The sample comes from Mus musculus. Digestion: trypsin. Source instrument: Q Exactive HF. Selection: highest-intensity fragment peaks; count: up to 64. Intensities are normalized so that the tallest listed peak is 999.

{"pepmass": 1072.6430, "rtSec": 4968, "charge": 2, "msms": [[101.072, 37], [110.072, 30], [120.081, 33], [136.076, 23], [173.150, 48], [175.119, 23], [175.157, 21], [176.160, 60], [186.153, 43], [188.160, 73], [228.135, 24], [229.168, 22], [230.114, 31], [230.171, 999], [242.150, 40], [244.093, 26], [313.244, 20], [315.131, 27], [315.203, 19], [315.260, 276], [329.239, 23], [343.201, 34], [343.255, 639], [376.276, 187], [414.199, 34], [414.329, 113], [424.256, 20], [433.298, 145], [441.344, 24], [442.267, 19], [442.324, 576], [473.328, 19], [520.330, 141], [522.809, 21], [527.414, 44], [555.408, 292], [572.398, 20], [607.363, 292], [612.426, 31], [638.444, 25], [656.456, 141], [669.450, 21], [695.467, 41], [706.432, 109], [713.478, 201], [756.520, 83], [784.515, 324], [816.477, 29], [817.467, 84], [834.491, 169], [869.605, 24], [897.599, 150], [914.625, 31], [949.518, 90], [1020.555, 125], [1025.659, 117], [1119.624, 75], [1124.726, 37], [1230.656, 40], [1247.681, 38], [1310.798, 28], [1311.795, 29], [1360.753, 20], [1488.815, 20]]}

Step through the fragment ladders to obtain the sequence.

The precursor, m/z 1072.6430 with charge state 2+, has neutral mass 2143.271 Da.

We read the y series from the C-terminus, starting from water plus a proton (19.018):
y1 376.276: +357.258 = K(+229.16)
y2 433.298: +57.022 = G
y3 520.330: +87.032 = S
y4 607.363: +87.033 = S
y5 706.432: +99.069 = V
y6 834.491: +128.059 = Q
y7 949.518: +115.027 = D
y8 1020.555: +71.037 = A
y9 1119.624: +99.069 = V
y10 1247.681: +128.057 = Q
y? 1488.815: +241.134 = possibly L/I + Q
Whole peptide (MH+) minus the last y ion: 655.46 = a stretch of undetermined residues

The b-ion series, read from the N-terminus, with a start of 1.007 (one proton):
b1 343.255: +342.248 = L/I with the terminal +229.16
b2 442.324: +99.069 = V
b3 555.408: +113.084 = L/I
b4 656.456: +101.048 = T
b5 713.478: +57.022 = G
b6 784.515: +71.037 = A
b7 897.599: +113.084 = L/I
b8 1025.659: +128.060 = Q
b9 1124.726: +99.067 = V
b? 1310.798: +186.072 = possibly W, or A + D, or E + G

[+229.1629]-LVLTGAIQVADQVSSGK[+229.1629], calculated mass 2143.262 Da, is the peptide that was matched. The masses do not tell L from I, so that choice is not read from the ladders.

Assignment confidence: very strong
Explained peaks:
* 101.072 = imm(Q)
* 228.135 = internal-QV
* 230.114 = internal-TGA
* 230.171 = cleaved tag
* 242.150 = internal-IQ
* 244.093 = internal-DQ
* 315.131 = internal-ADQ
* 315.260 = a1
* 343.201 = internal-LTGA
* 343.255 = b1
* 376.276 = y1
* 414.199 = internal-QVAD
* 414.329 = a2
* 433.298 = y2
* 442.324 = b2
* 520.330 = y3
* 527.414 = a3
* 555.408 = b3
* 607.363 = y4
* 638.444 = b4-H2O
* 656.456 = b4
* 695.467 = b5-H2O
* 706.432 = y5
* 713.478 = b5
* 756.520 = a6
* 784.515 = b6
* 816.477 = y6-H2O
* 817.467 = y6-NH3
* 834.491 = y6
* 869.605 = a7
* 897.599 = b7
* 949.518 = y7
* 1020.555 = y8
* 1025.659 = b8
* 1119.624 = y9
* 1124.726 = b9
* 1230.656 = y10-NH3
* 1247.681 = y10
* 1310.798 = b11
* 1311.795 = b11 M+1
* 1488.815 = y13